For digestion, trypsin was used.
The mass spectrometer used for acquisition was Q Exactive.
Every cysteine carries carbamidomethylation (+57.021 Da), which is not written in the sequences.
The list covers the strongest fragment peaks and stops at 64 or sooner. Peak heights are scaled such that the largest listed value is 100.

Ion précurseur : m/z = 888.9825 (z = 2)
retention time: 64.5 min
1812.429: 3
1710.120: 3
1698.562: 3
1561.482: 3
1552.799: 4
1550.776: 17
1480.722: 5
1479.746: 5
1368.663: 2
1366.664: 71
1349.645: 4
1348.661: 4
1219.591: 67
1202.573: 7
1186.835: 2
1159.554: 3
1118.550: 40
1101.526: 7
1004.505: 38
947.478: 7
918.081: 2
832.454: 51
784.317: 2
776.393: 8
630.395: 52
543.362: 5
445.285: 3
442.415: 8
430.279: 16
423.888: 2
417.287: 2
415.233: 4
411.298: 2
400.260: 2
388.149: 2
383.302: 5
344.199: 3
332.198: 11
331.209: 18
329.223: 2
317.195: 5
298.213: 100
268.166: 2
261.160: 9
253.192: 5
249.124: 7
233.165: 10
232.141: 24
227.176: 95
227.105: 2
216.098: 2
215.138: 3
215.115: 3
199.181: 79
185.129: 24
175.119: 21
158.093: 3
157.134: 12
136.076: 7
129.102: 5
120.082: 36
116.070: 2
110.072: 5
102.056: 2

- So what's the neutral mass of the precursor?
  It comes to 1775.950 Da, via (m/z − 1.00728) × 2.

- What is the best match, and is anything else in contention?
  IIALFTNGDSDSIVVGR
Probability correct: 99%

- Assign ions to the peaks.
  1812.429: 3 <?>
1710.120: 3 <?>
1698.562: 3 <?>
1561.482: 3 <?>
1552.799: 4 <?>
1550.776: 17 <y(15)>
1480.722: 5 <?>
1479.746: 5 <y(14)>
1368.663: 2 <?>
1366.664: 71 <y(13)>
1349.645: 4 <y(13)-17>
1348.661: 4 <y(13)-18>
1219.591: 67 <y(12)>
1202.573: 7 <y(12)-17>
1186.835: 2 <?>
1159.554: 3 <?>
1118.550: 40 <y(11)>
1101.526: 7 <y(11)-17>
1004.505: 38 <y(10)>
947.478: 7 <y(9)>
918.081: 2 <?>
832.454: 51 <y(8)>
784.317: 2 <?>
776.393: 8 <?>
630.395: 52 <y(6)>
543.362: 5 <y(5)>
445.285: 3 <int(IALF)>
442.415: 8 <?>
430.279: 16 <y(4)>
423.888: 2 <?>
417.287: 2 <?>
415.233: 4 <?>
411.298: 2 <b(4)>
400.260: 2 <?>
388.149: 2 <int(TNGD)>
383.302: 5 <a(4)>
344.199: 3 <?>
332.198: 11 <int(ALF)>
331.209: 18 <y(3)>
329.223: 2 <?>
317.195: 5 <?>
298.213: 100 <b(3)>
268.166: 2 <?>
261.160: 9 <int(LF)>
253.192: 5 <?>
249.124: 7 <int(FT)>
233.165: 10 <int(LF-28)>
232.141: 24 <y(2)>
227.176: 95 <b(2)>
227.105: 2 <?>
216.098: 2 <int(TN)>
215.138: 3 <?>
215.115: 3 <y(2)-17>
199.181: 79 <a(2)>
185.129: 24 <int(IA)>
175.119: 21 <y(1)>
158.093: 3 <y(1)-17>
157.134: 12 <int(IA-28)>
136.076: 7 <?>
129.102: 5 <?>
120.082: 36 <imm F>
116.070: 2 <?>
110.072: 5 <?>
102.056: 2 <?>

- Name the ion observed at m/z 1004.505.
  The ion observed at m/z 1004.505 is y(10). It represents the last 10 residues (GDSDSIVVGR), charge 1+.

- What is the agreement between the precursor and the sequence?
  The calculated m/z comes out at 888.9782, for an error of +4.9 ppm.

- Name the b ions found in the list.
  b2, b3 and b4.